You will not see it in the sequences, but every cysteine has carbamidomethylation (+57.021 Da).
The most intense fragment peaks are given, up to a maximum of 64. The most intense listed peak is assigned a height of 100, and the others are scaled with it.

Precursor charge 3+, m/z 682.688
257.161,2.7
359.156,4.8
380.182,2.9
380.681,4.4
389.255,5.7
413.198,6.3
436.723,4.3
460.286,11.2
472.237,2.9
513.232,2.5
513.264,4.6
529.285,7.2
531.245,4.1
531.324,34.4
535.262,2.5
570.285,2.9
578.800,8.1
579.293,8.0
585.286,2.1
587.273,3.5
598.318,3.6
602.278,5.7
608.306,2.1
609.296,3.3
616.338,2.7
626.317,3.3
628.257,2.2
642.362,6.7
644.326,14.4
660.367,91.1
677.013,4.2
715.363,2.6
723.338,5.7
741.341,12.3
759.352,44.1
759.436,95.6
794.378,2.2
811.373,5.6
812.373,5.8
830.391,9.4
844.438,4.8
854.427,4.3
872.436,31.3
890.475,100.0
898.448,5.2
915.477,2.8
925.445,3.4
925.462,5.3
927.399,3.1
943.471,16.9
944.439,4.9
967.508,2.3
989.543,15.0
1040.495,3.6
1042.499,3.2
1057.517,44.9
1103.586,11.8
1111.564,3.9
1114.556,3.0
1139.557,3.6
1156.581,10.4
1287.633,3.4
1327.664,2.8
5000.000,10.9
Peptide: DDKTALDLANVMVEAATLR
Conf.: very high, 99%
Explained intensity: 82% | Bonds covered: 13 of 18 | Neutral mass: 2045.042 Da
Peak assignments: y5-H2O(2+) (257.161), b3 (359.156), b7(2+) (380.182), y3 (389.255), b8(2+) (436.723), y4 (460.286), b9(2+) (472.237), b5-H2O (513.232), b5 (531.245), y5 (531.324), b11-NH3(2+) (570.285), b11(2+) (578.800), b6-H2O (626.317), y6-H2O (642.362), b6 (644.326), y6 (660.367), parent-NH3(3+) (677.013), b7-H2O (741.341), b7 (759.352), y7 (759.436), a8 (844.438), b8-H2O (854.427), b8 (872.436), y8 (890.475), a9 (915.477), b9-H2O (925.462), b9 (943.471), y9 (989.543), b10-NH3 (1040.495), b10 (1057.517), y10 (1103.586), b11-NH3 (1139.557), b11 (1156.581), b12 (1287.633)

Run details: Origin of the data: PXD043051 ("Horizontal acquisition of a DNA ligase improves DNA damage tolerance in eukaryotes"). The sample was sourced from Adineta vaga. Cleaved with trypsin. Mass spectrometer used: timsTOF Pro.